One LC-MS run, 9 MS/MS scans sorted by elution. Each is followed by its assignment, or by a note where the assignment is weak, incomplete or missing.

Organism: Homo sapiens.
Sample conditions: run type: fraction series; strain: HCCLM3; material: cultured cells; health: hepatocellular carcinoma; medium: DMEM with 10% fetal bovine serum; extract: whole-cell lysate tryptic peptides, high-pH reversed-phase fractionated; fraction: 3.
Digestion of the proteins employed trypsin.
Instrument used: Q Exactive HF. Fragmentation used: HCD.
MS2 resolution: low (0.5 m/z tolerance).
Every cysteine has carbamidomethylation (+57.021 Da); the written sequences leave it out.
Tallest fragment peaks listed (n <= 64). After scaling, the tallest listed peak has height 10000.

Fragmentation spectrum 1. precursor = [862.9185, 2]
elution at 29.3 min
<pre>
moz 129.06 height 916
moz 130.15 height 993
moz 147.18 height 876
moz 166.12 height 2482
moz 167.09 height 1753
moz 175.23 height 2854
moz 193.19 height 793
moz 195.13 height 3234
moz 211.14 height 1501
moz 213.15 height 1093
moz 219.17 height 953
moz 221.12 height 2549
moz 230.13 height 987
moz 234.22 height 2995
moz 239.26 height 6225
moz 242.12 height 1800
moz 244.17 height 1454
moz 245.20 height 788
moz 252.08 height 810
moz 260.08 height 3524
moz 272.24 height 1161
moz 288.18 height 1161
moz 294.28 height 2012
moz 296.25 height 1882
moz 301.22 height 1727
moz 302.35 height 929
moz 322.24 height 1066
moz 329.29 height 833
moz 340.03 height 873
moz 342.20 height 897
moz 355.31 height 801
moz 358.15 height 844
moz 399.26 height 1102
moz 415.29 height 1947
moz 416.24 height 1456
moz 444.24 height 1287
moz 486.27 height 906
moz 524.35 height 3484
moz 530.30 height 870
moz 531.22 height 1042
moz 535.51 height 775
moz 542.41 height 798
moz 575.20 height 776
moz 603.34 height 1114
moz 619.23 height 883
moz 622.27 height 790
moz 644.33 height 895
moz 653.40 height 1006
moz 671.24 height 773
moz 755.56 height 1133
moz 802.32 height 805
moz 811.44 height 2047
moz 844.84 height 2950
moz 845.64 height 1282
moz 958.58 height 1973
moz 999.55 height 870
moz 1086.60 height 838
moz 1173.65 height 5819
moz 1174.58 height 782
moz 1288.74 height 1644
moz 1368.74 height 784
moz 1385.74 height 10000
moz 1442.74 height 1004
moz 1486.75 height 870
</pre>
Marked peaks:
- y1 +R, 175.23
- y2 +L, 288.18
- y4 +HV, 524.35
- y5 +E, 653.40
- y7 +GT, 811.44
- y8 +F, 958.58
- y9 +Q, 1086.60
- y10 +S, 1173.65
- y11 +D, 1288.74
- y12 +P, 1385.74
- y13 +T, 1486.75
- b2 +HT, 239.26
- b9++, 486.27
- y12-NH3, 1368.74
- b2-H2O, 221.12
- b3-H2O, 322.24
- b6-NH3, 622.27
- a2, 211.14
- y10 iso1, 1174.58
Interpretation: HTTPDSQFGTEHVLR (confident)
Monoisotopic mass: 1723.8278 Da; Mass error: -3.1 ppm; Precursor neutral mass: 1723.822 Da

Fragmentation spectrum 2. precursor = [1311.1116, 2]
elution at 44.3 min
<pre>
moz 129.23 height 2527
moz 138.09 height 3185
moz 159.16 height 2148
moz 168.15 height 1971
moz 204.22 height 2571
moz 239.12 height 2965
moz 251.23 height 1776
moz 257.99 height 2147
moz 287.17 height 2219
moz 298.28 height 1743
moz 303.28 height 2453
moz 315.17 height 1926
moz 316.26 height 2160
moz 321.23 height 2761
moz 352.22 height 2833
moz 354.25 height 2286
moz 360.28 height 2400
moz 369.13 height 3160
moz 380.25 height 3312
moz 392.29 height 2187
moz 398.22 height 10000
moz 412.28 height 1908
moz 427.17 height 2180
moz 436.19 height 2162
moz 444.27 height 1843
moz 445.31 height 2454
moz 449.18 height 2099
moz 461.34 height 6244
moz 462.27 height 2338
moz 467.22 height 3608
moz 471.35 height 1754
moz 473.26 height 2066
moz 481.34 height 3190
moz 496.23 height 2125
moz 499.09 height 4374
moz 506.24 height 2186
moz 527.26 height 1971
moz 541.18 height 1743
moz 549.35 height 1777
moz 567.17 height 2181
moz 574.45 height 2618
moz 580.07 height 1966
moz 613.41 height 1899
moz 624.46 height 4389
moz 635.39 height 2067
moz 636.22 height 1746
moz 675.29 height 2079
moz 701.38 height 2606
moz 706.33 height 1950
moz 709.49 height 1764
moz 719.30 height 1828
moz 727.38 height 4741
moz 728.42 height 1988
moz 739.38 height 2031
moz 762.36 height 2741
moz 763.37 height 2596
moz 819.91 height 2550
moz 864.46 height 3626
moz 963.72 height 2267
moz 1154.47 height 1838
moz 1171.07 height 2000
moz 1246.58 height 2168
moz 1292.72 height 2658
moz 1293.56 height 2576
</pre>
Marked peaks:
- y3 +SSK, 321.23
- y4 +A, 392.29
- y5 +N, 506.24
- y6 +E, 635.39
- y7 +A, 706.33
- y8 +G, 763.37
- y9 +T, 864.46
- b3 +FLH, 398.22
- b4 +T, 499.09
- b6 +LD, 727.38
- b3-H2O, 380.25
- b4-H2O, 481.34
- a4, 471.35
- Imm-W, 159.16
- b6 iso1, 728.42
Interpretation: FLHTLDWQEEKEAETGAENASSK picked at isotope +1 (probable)
Monoisotopic mass: 2619.2089 Da; Precursor neutral mass: 2620.209 Da (M+1 peak)

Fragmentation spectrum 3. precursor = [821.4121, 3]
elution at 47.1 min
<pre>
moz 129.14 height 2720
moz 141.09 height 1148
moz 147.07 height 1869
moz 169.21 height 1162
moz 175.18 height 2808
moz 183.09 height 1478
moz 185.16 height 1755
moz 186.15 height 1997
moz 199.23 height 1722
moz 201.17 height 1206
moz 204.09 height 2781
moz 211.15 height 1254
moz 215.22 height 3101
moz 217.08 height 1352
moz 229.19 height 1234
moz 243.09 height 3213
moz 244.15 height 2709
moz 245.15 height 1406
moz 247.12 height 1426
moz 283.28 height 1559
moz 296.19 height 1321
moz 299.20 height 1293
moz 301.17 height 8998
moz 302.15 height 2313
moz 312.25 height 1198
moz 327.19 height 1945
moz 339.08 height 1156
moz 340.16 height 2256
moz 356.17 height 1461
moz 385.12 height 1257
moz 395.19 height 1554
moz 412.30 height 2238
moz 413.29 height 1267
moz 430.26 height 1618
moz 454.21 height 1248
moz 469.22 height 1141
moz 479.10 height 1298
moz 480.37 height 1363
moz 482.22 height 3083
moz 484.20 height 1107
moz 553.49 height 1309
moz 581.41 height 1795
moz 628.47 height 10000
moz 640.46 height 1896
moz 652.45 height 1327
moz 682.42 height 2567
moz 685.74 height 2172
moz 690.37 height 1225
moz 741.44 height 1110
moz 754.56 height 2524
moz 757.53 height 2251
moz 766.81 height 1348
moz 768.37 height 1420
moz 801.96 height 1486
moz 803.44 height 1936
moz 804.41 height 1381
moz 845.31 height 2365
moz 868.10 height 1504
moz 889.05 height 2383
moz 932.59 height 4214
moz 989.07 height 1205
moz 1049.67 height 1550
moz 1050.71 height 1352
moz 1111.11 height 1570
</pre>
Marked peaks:
- y1 +K, 147.07
- y2 +G, 204.09
- y3 +P, 301.17
- y4 +E, 430.26
- y6 +PL, 640.46
- y7 +T, 741.44
- y15++, 754.56
- y18++ +TPA, 889.05
- y19++ +S, 932.59
- b2 +NA, 186.15
- b3 +L, 299.20
- b4 +G, 356.17
- b17++, 803.44
- y1-H2O, 129.14
- y3-H2O, 283.28
- y4-H2O, 412.30
- b8-H2O or b16++, 768.37
Interpretation: NALGNQSTPAPPTGEVADTPLEPGK picked at isotope +1 (confident)
Monoisotopic mass: 2460.2132 Da; Precursor neutral mass: 2461.214 Da (M+1 peak)

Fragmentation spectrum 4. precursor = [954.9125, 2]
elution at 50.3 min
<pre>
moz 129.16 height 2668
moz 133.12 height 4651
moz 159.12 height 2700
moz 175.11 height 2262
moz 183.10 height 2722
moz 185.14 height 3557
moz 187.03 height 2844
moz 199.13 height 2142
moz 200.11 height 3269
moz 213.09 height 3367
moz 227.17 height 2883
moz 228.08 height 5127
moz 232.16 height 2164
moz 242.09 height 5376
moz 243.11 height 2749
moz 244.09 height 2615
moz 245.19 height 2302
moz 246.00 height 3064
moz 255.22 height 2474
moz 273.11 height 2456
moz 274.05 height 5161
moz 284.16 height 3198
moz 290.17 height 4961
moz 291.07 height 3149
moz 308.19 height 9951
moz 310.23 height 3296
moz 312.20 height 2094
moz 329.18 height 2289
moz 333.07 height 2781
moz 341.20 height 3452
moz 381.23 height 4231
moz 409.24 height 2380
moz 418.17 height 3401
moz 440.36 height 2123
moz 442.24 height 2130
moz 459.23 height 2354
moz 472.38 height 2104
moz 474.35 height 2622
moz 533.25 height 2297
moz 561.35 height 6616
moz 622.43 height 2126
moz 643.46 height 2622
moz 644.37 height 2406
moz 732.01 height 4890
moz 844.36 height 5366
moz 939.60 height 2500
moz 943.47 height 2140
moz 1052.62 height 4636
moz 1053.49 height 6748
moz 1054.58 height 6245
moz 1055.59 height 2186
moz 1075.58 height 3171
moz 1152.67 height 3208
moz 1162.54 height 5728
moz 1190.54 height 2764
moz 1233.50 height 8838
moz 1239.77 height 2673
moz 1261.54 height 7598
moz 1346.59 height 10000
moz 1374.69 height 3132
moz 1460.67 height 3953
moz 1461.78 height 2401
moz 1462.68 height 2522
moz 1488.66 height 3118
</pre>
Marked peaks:
- y2 +CE, 308.19
- b2 +GE, 187.03
- b5 +MSR, 561.35
- b8 +PGE, 844.36
- b9 +V, 943.47
- b9++, 472.38
- b11 +CS, 1190.54
- b12 +A, 1261.54
- b13 +L, 1374.69
- b14 +N, 1488.66
- a2, 159.12
- a3, 290.17
- a5, 533.25
Interpretation: GEMSRPGEVCSALNLCE (confident)
Monoisotopic mass: 1907.8176 Da; Mass error: -3.7 ppm; Precursor neutral mass: 1907.810 Da

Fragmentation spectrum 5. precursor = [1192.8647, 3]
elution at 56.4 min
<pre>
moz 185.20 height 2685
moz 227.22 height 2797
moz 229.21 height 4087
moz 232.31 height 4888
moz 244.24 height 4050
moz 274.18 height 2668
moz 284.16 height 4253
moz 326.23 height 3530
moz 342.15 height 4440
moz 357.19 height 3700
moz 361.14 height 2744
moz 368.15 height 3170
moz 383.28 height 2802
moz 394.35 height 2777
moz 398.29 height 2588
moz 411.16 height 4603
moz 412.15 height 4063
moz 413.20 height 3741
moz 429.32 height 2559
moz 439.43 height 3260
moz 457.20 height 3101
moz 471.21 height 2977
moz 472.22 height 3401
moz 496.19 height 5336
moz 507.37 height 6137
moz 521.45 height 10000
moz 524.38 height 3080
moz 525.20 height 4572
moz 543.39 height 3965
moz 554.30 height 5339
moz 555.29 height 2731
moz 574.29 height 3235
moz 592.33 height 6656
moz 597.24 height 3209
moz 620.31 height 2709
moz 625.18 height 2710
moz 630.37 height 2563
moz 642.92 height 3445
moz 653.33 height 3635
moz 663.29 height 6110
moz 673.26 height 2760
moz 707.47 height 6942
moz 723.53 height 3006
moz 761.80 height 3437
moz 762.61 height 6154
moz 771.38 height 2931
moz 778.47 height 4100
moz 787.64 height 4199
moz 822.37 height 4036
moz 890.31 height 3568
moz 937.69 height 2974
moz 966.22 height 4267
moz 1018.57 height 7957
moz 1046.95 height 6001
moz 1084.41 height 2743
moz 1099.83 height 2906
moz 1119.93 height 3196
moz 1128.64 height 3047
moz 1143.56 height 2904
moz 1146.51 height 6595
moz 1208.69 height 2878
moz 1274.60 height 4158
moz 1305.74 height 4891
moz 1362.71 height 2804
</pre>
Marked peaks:
- y12++, 620.31
- y19+++, 673.26
- b2 +DQ, 244.24
- b5 +SPP, 525.20
- y11-NH3, 1084.41
Interpretation: DQSPPEDSGESEADLECSFAAIHSPAPPPDPAPR picked at isotope +3 (unlikely)
Precursor neutral mass: 3575.572 Da (M+3 peak)

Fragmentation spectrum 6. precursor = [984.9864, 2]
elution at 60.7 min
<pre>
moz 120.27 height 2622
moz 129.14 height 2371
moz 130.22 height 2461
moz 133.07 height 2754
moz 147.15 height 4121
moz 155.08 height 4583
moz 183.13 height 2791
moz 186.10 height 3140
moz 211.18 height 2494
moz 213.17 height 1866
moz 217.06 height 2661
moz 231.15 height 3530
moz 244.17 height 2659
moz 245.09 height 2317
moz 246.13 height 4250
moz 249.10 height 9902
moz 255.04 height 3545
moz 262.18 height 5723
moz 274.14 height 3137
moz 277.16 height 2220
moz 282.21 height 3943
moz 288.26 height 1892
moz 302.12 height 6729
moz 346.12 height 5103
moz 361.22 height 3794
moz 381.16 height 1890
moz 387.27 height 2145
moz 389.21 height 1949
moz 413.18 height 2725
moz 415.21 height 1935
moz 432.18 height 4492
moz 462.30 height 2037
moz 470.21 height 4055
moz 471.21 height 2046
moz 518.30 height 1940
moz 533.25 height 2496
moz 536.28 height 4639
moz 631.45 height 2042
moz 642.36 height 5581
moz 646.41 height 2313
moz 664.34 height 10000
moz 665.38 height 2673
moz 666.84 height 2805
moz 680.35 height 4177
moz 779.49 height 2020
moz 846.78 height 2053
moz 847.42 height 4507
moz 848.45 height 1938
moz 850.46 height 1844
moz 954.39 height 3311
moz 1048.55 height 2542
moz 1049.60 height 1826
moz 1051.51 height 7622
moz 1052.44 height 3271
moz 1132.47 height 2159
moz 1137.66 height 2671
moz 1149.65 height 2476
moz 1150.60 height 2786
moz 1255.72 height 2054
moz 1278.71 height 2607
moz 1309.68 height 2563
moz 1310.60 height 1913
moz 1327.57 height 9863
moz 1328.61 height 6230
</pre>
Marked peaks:
- y1 +K, 147.15
- y2 +D, 262.18
- y3 +V, 361.22
- y4 +A, 432.18
- y6 +PL, 642.36
- y7 +D[Cation:Na], 779.49
- y9++ +QK, 518.30
- y10 +N, 1149.65
- y11 +E, 1278.71
- y15++, 847.42
- b2 +EF, 277.16
- b11, 1327.57
- b11++, 664.34
- y1-H2O, 129.14
- y2-H2O, 244.17
- y4-NH3, 415.21
- y10-NH3, 1132.47
- b4-H2O, 413.18
- a2, 249.10
- a3, 346.12
- b11 iso1, 1328.61
Interpretation: EFPGFLENQKDPLAVDK, carrying a sodium ion in place of a proton (+21.982 Da) at an undetermined site (probable)
Precursor neutral mass: 1967.958 Da

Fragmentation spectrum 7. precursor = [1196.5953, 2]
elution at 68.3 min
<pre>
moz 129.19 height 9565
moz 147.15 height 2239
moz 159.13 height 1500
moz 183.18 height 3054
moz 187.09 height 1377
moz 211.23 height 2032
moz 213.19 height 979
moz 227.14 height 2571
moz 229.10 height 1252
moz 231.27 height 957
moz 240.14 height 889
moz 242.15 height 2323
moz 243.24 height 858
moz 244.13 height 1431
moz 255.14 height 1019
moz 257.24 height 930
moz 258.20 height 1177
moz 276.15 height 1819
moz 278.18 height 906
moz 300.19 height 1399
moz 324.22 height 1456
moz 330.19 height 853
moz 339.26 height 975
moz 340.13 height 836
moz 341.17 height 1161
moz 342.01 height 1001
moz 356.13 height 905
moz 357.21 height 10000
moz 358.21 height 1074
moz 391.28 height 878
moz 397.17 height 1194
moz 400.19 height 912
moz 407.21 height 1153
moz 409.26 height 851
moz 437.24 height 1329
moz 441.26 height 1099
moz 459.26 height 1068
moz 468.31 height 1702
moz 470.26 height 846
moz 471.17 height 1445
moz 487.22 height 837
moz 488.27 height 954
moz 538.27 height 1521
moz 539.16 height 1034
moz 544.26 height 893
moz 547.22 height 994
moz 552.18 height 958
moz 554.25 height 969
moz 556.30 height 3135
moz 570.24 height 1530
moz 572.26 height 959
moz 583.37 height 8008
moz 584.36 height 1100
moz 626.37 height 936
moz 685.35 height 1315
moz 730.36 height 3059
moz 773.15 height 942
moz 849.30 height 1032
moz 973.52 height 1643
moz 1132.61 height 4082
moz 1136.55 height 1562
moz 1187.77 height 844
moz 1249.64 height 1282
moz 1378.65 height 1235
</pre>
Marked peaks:
- y1 +K, 147.15
- y3 +PI, 357.21
- y5 +PE, 583.37
- y6 +F, 730.36
- y8 +NE, 973.52
- y9 +Y, 1136.55
- y10 +L, 1249.64
- y11 +E, 1378.65
- b2 +N[Deamidated]A, 187.09
- b3 +L, 300.19
- b5 +KQ, 556.30
- b6 +E, 685.35
- y1-H2O, 129.19
- y2-H2O, 242.15
- y3-H2O, 339.26
- y4-H2O, 468.31
- b5-H2O, 538.27
- a2, 159.13
- a4, 400.19
- p-H2O++, 1187.77
- y3 iso1, 358.21
- y5 iso1, 584.36
Interpretation: N[Deamidated]ALKQETEVELYNEFPEPIK (probable)
Monoisotopic mass: 2391.1846 Da; Mass error: -3.6 ppm; Precursor neutral mass: 2391.176 Da

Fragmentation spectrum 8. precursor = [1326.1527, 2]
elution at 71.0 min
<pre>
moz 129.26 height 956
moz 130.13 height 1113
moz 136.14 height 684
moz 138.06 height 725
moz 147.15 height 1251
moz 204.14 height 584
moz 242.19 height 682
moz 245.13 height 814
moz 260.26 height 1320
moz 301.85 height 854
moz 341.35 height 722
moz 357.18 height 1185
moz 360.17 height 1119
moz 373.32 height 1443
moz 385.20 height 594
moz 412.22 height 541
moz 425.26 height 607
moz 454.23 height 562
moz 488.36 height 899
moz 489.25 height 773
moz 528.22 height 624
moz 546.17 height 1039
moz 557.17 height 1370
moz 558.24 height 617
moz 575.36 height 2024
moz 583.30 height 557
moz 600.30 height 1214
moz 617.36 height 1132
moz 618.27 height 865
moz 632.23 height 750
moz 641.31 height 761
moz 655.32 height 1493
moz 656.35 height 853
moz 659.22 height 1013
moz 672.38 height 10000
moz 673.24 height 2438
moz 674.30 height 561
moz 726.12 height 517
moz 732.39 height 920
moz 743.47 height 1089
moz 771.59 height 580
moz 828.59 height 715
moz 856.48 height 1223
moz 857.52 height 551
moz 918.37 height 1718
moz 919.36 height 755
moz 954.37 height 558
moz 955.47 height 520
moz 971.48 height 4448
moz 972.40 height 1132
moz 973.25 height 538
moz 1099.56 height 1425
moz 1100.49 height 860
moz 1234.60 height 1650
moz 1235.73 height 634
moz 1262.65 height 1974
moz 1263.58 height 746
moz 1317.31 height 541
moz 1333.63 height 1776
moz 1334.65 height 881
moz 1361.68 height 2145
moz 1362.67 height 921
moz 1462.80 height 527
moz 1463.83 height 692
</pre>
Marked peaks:
- y1 +K, 147.15
- y2 +I, 260.26
- y3 +L, 373.32
- y4 +D, 488.36
- y5 +E, 617.36
- y6 +D, 732.39
- y8 +GE, 918.37
- b3 +RAE, 357.18
- b6 +ISN[Deamidated], 672.38
- b7 +A, 743.47
- b8 +I, 856.48
- b9 +D, 971.48
- b10 +Q, 1099.56
- b11 +Y, 1262.65
- b12 +V, 1361.68
- b13 +T, 1462.80
- y1-NH3, 130.13
- y2-H2O, 242.19
- y5-NH3, 600.30
- b6-NH3, 655.32
- b9-NH3, 954.37
- a8, 828.59
- a11, 1234.60
- a1 or y1-H2O, 129.26
- p-H2O++, 1317.31
- Imm-Y, 136.14
- b6 iso1, 673.24
- b8 iso1, 857.52
- y8 iso1, 919.36
- b9 iso1, 972.40
- b10 iso1, 1100.49
- b11 iso1, 1263.58
- b12 iso1, 1362.67
Interpretation: RAEISN[Deamidated]AIDQYVTGTIGEDEDLIK (probable)
Monoisotopic mass: 2650.2974 Da; Mass error: -2.5 ppm; Precursor neutral mass: 2650.291 Da

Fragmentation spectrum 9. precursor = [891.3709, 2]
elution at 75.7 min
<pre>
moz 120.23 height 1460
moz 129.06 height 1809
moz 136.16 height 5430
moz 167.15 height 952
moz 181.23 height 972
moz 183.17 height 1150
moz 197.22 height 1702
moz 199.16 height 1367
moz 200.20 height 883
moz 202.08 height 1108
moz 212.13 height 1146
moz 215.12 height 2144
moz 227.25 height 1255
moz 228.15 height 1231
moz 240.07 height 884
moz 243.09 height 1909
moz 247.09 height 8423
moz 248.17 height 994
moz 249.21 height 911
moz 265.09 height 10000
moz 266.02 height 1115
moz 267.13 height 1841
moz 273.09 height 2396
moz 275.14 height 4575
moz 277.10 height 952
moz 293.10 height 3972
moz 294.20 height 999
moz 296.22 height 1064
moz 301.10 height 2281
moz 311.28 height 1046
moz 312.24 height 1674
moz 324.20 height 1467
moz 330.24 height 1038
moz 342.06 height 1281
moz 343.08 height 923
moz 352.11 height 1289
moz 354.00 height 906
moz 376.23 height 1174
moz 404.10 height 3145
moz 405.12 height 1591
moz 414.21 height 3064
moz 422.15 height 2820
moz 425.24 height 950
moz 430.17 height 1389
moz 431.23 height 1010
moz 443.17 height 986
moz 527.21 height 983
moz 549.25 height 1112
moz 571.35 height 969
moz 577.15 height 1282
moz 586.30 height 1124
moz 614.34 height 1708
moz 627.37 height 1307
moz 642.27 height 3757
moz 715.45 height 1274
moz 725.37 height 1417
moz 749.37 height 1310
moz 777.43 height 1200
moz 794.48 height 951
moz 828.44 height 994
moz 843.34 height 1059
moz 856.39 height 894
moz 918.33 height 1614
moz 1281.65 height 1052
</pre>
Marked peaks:
- y2 +CY, 342.06
- y4 +HY, 642.27
- y6 +FE, 918.33
- b2 +EY, 293.10
- b3 +E, 422.15
- b2-H2O, 275.14
- b3-H2O, 404.10
- a2, 265.09
- Imm-F, 120.23
- Imm-Y, 136.16
Interpretation: EYELESLFEHYCY (likely)
Precursor neutral mass: 1780.727 Da